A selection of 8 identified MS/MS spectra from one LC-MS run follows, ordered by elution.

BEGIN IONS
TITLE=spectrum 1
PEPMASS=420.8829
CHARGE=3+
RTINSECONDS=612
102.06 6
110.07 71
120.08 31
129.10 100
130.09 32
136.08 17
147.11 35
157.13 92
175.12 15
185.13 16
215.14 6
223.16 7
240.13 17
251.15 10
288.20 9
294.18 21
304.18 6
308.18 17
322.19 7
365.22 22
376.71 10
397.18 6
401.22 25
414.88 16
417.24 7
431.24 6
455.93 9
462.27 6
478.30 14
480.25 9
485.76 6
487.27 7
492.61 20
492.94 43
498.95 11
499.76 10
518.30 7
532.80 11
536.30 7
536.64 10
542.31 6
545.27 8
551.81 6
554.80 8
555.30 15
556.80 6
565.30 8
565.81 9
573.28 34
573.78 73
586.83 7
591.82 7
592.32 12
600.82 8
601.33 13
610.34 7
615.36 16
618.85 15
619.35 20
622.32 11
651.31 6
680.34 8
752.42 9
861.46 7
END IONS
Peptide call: QERPVSYPER (probable)
Matched intensity: 11%
Annotation:
y1 +R: 175.12
y3 +PE: 401.22
y5 +SY: 651.31
b5: 610.34
b3-NH3: 397.18
b5-H2O: 592.32
b6-NH3: 680.34
precursor-H2O+++: 414.88
imm E: 102.06
imm Y: 136.08
Probably mixed in: AIEKKGEGIHHIAFK (4+, m/z 420.24): y1 147.11, b2 185.13, y2 294.18, y3 365.22, y4 478.30, y5 615.36, y6 752.42

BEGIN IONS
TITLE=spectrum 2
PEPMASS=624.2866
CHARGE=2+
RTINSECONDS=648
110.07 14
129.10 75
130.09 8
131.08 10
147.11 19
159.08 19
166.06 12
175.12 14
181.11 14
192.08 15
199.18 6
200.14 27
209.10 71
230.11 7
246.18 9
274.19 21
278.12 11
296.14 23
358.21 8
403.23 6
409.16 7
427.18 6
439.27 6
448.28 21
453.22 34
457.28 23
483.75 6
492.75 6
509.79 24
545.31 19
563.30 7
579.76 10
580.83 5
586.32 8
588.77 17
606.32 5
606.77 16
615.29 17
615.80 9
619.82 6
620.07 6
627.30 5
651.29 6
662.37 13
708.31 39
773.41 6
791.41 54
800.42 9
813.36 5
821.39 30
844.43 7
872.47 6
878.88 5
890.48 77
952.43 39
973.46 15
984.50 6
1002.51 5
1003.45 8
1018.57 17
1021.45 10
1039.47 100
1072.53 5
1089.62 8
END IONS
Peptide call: AHSMLGSNCTAR (secure)
Matched intensity: 37%
Annotation:
y1 +R: 175.12
y6: 651.29
y7 +G: 708.31
y8 +L: 821.39
y9 +M: 952.43
y10 +S: 1039.47
y11++ +H: 588.77
b2 +AH: 209.10
b3 +S: 296.14
b4 +M: 427.18
y10-H2O: 1021.45
y11-H2O++: 579.76
b3-H2O: 278.12
b4-H2O: 409.16
a2: 181.11
imm H: 110.07
Probably mixed in: SAAKVEVDTTVK (2+, m/z 624.34): y1 147.11, b2 159.08, b3 230.11, y2 246.18, b4 358.21, y4 448.28, b5 457.28, y5 563.30, b6 586.32, y6 662.37, y7 791.41, b8 800.42, y8 890.48, b10 1002.51, y9 1018.57, y10 1089.62

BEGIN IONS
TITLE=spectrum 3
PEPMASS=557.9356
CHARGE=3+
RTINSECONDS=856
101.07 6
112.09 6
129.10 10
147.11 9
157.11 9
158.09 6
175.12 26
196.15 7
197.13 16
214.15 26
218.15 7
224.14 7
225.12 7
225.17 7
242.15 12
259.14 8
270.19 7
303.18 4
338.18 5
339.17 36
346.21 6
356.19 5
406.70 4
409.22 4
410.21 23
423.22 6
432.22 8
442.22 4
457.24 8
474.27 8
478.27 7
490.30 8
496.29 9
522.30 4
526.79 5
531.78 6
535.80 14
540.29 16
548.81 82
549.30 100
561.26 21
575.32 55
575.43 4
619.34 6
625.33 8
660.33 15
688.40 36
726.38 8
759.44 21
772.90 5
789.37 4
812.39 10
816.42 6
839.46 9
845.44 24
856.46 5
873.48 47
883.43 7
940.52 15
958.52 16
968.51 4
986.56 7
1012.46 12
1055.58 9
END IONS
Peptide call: IGRPDASDAEVEEAGR (probable)
Matched intensity: 15%
Annotation:
y1 +R: 175.12
y3 +AG: 303.18
y4 +E: 432.22
y5 +E: 561.26
y6 +V: 660.33
y7 +E: 789.37
b8: 812.39
b8++: 406.70
b9 +A: 883.43
b9++: 442.22
b10 +E: 1012.46
y1-H2O: 157.11
y1-NH3: 158.09
imm R-NH3: 112.09
Probably mixed in: QLNALTQQAK (2+, m/z 557.81): y1 147.11, y2 218.15, b2 242.15, y3 346.21, b3 356.19, y4 474.27, y5 575.32, y6 688.40, y7 759.44, y8 873.48, b9 968.51, y9 986.56

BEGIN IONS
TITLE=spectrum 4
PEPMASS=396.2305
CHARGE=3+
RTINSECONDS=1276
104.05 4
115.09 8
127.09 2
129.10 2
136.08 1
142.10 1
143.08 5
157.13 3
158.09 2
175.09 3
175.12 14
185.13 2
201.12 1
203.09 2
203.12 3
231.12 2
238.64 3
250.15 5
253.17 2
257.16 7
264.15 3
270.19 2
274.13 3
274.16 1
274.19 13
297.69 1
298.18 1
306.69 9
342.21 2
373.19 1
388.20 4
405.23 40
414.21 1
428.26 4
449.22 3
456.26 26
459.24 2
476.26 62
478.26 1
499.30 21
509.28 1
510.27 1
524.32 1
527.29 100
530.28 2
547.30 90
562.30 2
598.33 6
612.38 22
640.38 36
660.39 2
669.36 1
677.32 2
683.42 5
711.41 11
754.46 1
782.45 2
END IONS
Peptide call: IRGEAIAAMVR (secure)
Matched intensity: 92%
Annotation:
y1 +R: 175.12
y2 +V: 274.19
y3 +M: 405.23
y3++: 203.12
y4 +A: 476.26
y4++: 238.64
y5 +A: 547.30
y5++: 274.16
y6 +I: 660.39
b2 +IR: 270.19
b4 +GE: 456.26
b5 +A: 527.29
b5++: 264.15
b6 +I: 640.38
b7 +A: 711.41
b8 +A: 782.45
y1-NH3: 158.09
y2-NH3: 257.16
y3-NH3: 388.20
y4-NH3: 459.24
y5-NH3: 530.28
b2-NH3: 253.17
b2-NH3++: 127.09
b5-H2O: 509.28
b5-NH3: 510.27
a4: 428.26
a5: 499.30
a6: 612.38
a7: 683.42
a8: 754.46
int(AA-CO): 115.09
int(AA): 143.08
int(AI-CO): 157.13
int(AM-CO): 175.09
int(AI): 185.13
int(AM): 203.09
int(MV): 231.12
int(AAMV): 373.19
int(RGEA): 414.21
imm M: 104.05

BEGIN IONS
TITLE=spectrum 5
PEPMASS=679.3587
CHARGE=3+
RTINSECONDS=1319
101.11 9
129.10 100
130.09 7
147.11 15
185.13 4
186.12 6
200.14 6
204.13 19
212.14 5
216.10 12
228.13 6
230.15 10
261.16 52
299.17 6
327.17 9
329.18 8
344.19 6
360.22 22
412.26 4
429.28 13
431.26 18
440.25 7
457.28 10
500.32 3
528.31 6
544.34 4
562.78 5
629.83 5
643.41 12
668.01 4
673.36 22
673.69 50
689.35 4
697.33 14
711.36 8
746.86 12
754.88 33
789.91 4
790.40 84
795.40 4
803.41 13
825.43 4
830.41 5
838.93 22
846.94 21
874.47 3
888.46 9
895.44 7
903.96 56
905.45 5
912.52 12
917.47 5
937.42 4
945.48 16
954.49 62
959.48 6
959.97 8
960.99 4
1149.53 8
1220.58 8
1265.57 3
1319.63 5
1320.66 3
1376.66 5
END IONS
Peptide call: KTNIASYSCRPGDVIAVGGK (secure)
Matched intensity: 90%
Annotation:
y1 +K: 147.11
y2 +G: 204.13
y3 +G: 261.16
y4 +V: 360.22
y5 +A: 431.26
y6 +I: 544.34
y7 +V: 643.41
y10 +PGD: 912.52
y13++ +SCR: 629.83
y14++ +Y: 711.36
y15++ +S: 754.88
y16++ +A: 790.40
y17++ +I: 846.94
y18++ +N: 903.96
y19++ +T: 954.49
b2 +KT: 230.15
b3 +N: 344.19
b4 +I: 457.28
b5 +A: 528.31
b10++: 562.78
b13++ +PGD: 697.33
b14++ +V: 746.86
b15++ +I: 803.41
b16++ +A: 838.93
b17++ +V: 888.46
b19++ +GG: 945.48
y1-H2O: 129.10
y1-NH3: 130.09
y2-H2O: 186.12
y18-NH3++: 895.44
b2-H2O: 212.14
b3-NH3: 327.17
b4-NH3: 440.25
b6-H2O++: 299.17
b16-NH3++: 830.41
a1: 101.11
a4: 429.28
a5: 500.32
precursor-H2O+++: 673.36
precursor-NH3+++: 673.69
int(IA): 185.13
int(NI-CO): 200.14
int(TN): 216.10
int(NI): 228.13
int(TNI): 329.18

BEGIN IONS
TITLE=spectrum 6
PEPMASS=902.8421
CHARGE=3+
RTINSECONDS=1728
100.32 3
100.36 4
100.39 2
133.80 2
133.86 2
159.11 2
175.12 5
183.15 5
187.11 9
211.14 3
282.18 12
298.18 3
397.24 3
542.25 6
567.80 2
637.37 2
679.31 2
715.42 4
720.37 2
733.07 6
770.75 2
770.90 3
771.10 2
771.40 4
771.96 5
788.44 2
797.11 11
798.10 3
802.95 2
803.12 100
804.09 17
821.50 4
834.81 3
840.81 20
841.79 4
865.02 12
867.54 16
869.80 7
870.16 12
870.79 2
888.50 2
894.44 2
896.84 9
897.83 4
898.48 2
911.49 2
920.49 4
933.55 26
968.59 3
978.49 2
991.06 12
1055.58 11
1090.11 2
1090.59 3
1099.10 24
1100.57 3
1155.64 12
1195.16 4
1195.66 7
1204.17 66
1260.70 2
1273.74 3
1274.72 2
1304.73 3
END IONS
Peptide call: VSLPLSEDHSVLRPAHTPGLIAAAVR (secure)
Matched intensity: 78%
Annotation:
y1 +R: 175.12
y9: 867.54
y10 +T: 968.59
y13 +PAH: 1273.74
y13++: 637.37
y14++ +R: 715.42
y15++ +L: 771.96
y16++ +V: 821.50
y17++ +S: 865.02
y18++ +H: 933.55
y19++ +D: 991.06
y20++ +E: 1055.58
y21++ +S: 1099.10
y22++ +L: 1155.64
y23++ +P: 1204.17
y23+++: 803.12
y24++ +L: 1260.70
y24+++: 840.81
b2 +VS: 187.11
b4 +LP: 397.24
b9: 978.49
b17++: 920.49
y21-NH3++: 1090.59
y23-H2O++: 1195.16
y23-NH3++: 1195.66
b3-H2O: 282.18
b17-H2O++: 911.49
a2: 159.11
precursor-H2O+++: 896.84
int(LP-CO): 183.15
int(LP): 211.14
int(SLP): 298.18
int(PLSED): 542.25
int(PLSEDH): 679.31

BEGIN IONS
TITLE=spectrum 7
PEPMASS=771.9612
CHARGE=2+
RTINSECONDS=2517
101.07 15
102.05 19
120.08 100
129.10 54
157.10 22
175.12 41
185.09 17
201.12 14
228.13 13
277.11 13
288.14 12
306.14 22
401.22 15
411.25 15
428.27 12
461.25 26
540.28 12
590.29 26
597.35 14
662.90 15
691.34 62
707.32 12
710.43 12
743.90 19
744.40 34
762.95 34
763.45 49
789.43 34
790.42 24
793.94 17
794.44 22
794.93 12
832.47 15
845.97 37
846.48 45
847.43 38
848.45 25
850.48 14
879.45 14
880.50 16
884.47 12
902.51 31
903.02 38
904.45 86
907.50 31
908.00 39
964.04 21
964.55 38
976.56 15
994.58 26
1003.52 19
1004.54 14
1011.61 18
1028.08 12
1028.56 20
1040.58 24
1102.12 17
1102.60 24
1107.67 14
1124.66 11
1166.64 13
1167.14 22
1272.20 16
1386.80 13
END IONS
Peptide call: AFSLLNGLLSVPRR (probable)
Matched intensity: 25%
Annotation:
y1 +R: 175.12
y3 +PR: 428.27
y9: 1011.61
y12++ +SLL: 662.90
b3 +AFS: 306.14
y3-NH3: 411.25
y5-NH3: 597.35
y6-NH3: 710.43
y9-NH3: 994.58
y10-NH3: 1107.67
b3-H2O: 288.14
b4-H2O: 401.22
precursor-H2O++: 762.95
precursor-NH3++: 763.45
imm F: 120.08
Probably mixed in: GKGAVEGWVAVVRPGNILFEVGGVTESQAR (4+, m/z 771.42): y4 461.25, y5 590.29, y6 691.34, y8 847.43, y9 904.45, y10 1003.52

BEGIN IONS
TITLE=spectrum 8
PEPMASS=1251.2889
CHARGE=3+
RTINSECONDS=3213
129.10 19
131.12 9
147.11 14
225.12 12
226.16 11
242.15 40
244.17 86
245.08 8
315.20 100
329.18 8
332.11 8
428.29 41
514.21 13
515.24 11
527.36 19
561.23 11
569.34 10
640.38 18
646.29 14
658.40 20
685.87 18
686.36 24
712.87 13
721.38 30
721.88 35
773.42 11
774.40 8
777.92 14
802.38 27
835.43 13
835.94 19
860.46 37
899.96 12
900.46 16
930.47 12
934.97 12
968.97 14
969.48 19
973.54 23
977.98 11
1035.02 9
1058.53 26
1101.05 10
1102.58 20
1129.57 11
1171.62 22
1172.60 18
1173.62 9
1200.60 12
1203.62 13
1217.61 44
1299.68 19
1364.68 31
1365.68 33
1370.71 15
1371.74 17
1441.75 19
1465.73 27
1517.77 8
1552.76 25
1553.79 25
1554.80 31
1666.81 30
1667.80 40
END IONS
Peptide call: LQSGEMGVKGALQAAIDESSINSTFDELSDMVIAPK (secure)
Matched intensity: 81%
Annotation:
y1 +K: 147.11
y2 +P: 244.17
y3 +A: 315.20
y4 +I: 428.29
y5 +V: 527.36
y6 +M: 658.40
y7 +D: 773.42
y8 +S: 860.46
y9 +L: 973.54
y10 +E: 1102.58
y11 +D: 1217.61
y12 +F: 1364.68
y13 +T: 1465.73
y14 +S: 1552.76
y15 +N: 1666.81
y30++: 1553.79
b2 +LQ: 242.15
b3 +S: 329.18
b6 +GEM: 646.29
b8 +GV: 802.38
b9 +K: 930.47
b11 +GA: 1058.53
b12 +L: 1171.62
b13 +Q: 1299.68
b14 +A: 1370.71
b14++: 685.87
b15 +A: 1441.75
b15++: 721.38
b16++ +I: 777.92
b17++ +D: 835.43
b18++ +E: 899.96
y1-H2O: 129.10
y2-H2O: 226.16
y18-NH3++: 968.97
b2-NH3: 225.12
b10-H2O: 969.48
b15-NH3++: 712.87
b20-H2O++: 977.98
b21-NH3++: 1035.02
int(DE): 245.08
int(DES): 332.11
b14++ isotope: 686.36
b15++ isotope: 721.88
b17++ isotope: 835.94
b18++ isotope: 900.46
y12 isotope: 1365.68

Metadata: The biological source of the sample is Akkermansia muciniphila ATCC BAA-835. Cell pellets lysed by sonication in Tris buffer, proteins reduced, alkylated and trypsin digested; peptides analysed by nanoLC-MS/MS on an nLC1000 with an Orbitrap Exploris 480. Recorded for this sample: strain: MucT (ATCC BAA-835); material: cells; medium: basal medium; treatment: vehicle control; time: 12 h. Proteolysis was carried out with trypsin. The instrument was Orbitrap Exploris 480, and the fragmentation method was HCD.